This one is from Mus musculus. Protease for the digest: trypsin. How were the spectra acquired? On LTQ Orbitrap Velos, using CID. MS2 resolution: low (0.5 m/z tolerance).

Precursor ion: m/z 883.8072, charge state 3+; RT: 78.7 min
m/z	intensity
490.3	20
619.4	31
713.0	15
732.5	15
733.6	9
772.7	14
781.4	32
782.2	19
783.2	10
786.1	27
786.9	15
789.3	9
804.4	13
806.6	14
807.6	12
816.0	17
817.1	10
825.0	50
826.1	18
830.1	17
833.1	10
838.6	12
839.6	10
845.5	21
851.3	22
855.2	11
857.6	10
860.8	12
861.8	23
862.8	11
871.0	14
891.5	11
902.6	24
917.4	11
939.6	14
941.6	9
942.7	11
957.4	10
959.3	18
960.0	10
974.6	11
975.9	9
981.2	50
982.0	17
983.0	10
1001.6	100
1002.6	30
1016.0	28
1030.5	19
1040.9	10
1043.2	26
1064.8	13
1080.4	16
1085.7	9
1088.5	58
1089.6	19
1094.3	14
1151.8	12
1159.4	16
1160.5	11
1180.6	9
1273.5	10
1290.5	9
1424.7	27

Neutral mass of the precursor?
2648.400 Da, from (m/z − 1.00728) × 3.

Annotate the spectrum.
1001.6  b(7)
1088.5  b(8)
825.0  y(13)++
781.4  y(12)++
619.4  y(3)
1002.6  b(7) isotope
1016.0  b(17)++
902.6  b(6)
845.5  y(5)
490.3  y(2)
1089.6  b(8) isotope
732.5  y(4)
838.6  b(14)++
974.6  y(6)
960.0  b(16)++
789.3  b(5)
733.6  y(4) isotope

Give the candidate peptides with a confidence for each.
(+229.16)-AM(+15.99)LNNLVSPSSGQMELLENK(+229.16)
Assignment confidence: 99%